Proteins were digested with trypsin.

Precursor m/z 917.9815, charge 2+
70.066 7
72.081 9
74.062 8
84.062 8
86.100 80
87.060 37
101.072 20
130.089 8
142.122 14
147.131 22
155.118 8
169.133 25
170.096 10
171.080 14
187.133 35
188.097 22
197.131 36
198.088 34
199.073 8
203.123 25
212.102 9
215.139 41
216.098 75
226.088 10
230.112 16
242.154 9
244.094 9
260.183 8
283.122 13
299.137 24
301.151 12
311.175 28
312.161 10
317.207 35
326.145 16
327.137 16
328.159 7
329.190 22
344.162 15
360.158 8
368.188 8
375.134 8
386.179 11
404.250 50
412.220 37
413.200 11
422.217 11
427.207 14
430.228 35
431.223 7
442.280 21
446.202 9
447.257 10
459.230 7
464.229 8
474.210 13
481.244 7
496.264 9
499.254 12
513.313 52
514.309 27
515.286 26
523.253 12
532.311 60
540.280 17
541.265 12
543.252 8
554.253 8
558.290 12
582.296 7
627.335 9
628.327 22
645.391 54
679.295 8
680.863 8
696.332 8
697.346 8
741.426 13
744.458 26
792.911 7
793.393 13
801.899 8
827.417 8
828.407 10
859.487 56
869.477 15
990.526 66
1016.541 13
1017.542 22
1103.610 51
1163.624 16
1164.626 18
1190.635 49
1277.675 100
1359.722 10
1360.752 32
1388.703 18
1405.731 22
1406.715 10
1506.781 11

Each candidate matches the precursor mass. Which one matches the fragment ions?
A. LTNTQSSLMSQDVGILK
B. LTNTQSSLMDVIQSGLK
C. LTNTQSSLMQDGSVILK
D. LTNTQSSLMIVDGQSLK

B. The b and y ions that match come to 11 for A, 14 for B, 11 for C and 12 for D.

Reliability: confident, 99%
Peak assignments: 72.081 -> imm V | 74.062 -> imm T | 101.072 -> imm Q | 198.088 -> int TN-H2O | 212.102 -> int TQ-H2O | 215.139 -> b2 | 216.098 -> int TN | 230.112 -> int TQ | 242.154 -> int IQ | 311.175 -> b3-H2O | 404.250 -> y4 | 412.220 -> b4-H2O | 413.200 -> b4-NH3 | 430.228 -> b4 | 459.230 -> int LMDV | 515.286 -> y5-NH3 | 532.311 -> y5 | 540.280 -> b5-H2O | 541.265 -> b5-NH3 | 558.290 -> b5 | 645.391 -> y6 | 744.458 -> y7 | 827.417 -> b8-H2O | 828.407 -> b8-NH3 | 859.487 -> y8 | 990.526 -> y9 | 1103.610 -> y10 | 1190.635 -> y11 | 1277.675 -> y12 | 1388.703 -> y13-NH3 | 1405.731 -> y13 | 1406.715 -> y13 iso1 | 1506.781 -> y14
Probable second peptide in the scan: VMENPVFFQLDAPAVR (2+, m/z 916.97): 360.158 -> b3 | 442.280 -> y4 | 513.313 -> y5 | 741.426 -> y7 | 869.477 -> y8 | 1016.541 -> y9 | 1163.624 -> y10 | 1359.722 -> y12